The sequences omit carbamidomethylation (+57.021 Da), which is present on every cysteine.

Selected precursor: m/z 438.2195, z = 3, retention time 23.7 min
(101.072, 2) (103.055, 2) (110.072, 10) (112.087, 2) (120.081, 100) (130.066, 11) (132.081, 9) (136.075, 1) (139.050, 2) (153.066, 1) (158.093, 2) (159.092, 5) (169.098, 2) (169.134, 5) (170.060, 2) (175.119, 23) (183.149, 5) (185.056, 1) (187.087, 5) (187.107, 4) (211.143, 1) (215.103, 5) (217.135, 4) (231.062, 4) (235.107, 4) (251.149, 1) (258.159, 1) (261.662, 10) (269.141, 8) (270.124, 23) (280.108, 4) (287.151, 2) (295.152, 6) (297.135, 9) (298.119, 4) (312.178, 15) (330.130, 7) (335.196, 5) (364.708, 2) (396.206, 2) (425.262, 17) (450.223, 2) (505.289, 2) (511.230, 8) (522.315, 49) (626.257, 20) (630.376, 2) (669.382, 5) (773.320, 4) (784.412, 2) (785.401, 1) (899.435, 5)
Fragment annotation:
175.119,y1
312.178,y2
425.262,y3
522.315,y4
261.662,y4(2+)
669.382,y5
335.196,y5(2+)
784.412,y6
899.435,y7
450.223,y7(2+)
158.093,y1-17
295.152,y2-17
505.289,y4-17
297.135,b2-18
298.119,b2-17
396.206,b3-18
511.230,b4-18
626.257,b5-18
773.320,b6-18
101.072,a1
287.151,a2
183.149,internal PL-28
187.107,internal VD-28
211.143,internal PL
215.103,internal VD
231.062,internal DD
251.149,internal LH
330.130,internal VDD
110.072,imm H
112.087,imm R-17
120.081,imm F
159.092,imm W
Best candidate: QWVDDFPLHR
Confidence: 99%
Modifications: none
Calculated monoisotopic mass: 1311.6360 Da
Precursor mass error: +0.5 ppm
Bonds covered: 7 of 9
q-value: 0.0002
Protein match: Krev interaction trapped protein 1 (KRIT1, O00522)
Protein positions: 285-294
Order taken from the database: Q1-V3

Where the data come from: Organism of origin: Homo sapiens. Recorded for this sample: strain: HEK293T; material: cell lysate; genotype: transient expression of GFP-TLNRD1; treatment: GFP-TLNRD1 bait; medium: DMEM with 10% fetal bovine serum; extract: GFP-Trap pulldown. Protein digestion was performed with trypsin. Fragmentation: HCD; instrument: Orbitrap Fusion Lumos.